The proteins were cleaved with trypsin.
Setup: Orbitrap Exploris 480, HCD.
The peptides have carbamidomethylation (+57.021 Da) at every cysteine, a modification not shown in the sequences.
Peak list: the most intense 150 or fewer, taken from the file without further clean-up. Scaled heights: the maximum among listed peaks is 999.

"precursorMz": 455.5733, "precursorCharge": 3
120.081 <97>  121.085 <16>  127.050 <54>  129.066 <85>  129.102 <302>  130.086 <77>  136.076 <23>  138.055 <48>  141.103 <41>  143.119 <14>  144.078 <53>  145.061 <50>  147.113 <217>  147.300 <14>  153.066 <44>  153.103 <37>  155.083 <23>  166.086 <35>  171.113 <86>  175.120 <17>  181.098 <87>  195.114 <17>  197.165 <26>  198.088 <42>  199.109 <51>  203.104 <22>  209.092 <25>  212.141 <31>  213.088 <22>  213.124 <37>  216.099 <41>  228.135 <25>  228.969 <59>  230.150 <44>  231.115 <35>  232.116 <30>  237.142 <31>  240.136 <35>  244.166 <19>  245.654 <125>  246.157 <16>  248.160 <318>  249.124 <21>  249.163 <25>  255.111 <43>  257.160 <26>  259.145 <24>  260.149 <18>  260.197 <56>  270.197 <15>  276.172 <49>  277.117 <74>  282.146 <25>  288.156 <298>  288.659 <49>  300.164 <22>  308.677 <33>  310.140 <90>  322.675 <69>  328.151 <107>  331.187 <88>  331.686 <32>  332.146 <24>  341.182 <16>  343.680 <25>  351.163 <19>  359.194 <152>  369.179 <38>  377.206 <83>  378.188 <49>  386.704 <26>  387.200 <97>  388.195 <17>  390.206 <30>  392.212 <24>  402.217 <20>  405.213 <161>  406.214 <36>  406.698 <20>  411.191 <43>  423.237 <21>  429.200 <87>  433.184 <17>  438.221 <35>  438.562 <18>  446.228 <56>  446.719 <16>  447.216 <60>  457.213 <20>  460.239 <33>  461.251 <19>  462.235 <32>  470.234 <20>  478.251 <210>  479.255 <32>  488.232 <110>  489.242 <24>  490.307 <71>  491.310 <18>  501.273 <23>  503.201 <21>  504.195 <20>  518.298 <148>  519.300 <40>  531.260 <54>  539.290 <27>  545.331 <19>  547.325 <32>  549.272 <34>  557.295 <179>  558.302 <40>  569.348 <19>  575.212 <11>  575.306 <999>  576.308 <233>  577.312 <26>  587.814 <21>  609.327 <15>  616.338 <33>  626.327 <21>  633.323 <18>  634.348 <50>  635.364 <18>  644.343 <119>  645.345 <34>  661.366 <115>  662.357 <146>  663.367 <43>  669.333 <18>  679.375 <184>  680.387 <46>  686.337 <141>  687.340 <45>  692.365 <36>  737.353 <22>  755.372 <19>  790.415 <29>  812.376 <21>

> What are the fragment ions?
y1: 147.11
y2: 248.16
y3: 377.21
y4: 478.25
y5: 575.31
y5²⁺: 288.16
b2: 276.17
b3: 405.21
b4: 518.30
b6: 662.36
b7: 790.42
y1-H2O: 129.10
y1-NH3: 130.09
y2-H2O: 230.15
y3-H2O: 359.19
y4-H2O: 460.24
y4-NH3²⁺: 231.12
y5-H2O: 557.30
y6-NH3: 686.34
b2-NH3: 259.15
b3-H2O: 387.20
b4-NH3: 501.27
b6-H2O: 644.34
b6-H2O²⁺: 322.68
b7-H2O²⁺: 386.70
a4: 490.31
GS-H2O internal: 127.05
IG-CO internal: 143.12
GS internal: 145.06
IG internal: 171.11
PT-H2O internal: 181.10
SQ-H2O internal: 198.09
PT internal: 199.11
SQ internal: 216.10
FE-CO internal: 249.12
FE internal: 277.12
PTE-H2O internal: 310.14
PTE internal: 328.15
TET internal: 332.15
FEI internal: 390.21
PTET internal: 429.20
immonium F: 120.08
immonium F 13C: 121.09
y2 13C: 249.16
y5²⁺ 13C: 288.66
b3 13C: 406.21
y4 13C: 479.26
a4 13C: 491.31
b4 13C: 519.30
y5-H2O 13C: 558.30
y5 13C: 576.31
y5 13C2: 577.31
b6-H2O 13C: 645.35
b6 13C: 663.37
y6-NH3 13C: 687.34

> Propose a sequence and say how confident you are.
KFEIGSQPTETK
Reliability: 99%
Alternatives: none found

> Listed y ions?
y1, y2, y3, y4 and y5.

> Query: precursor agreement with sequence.
theoretical_mz=455.5734; error=-0.2 ppm.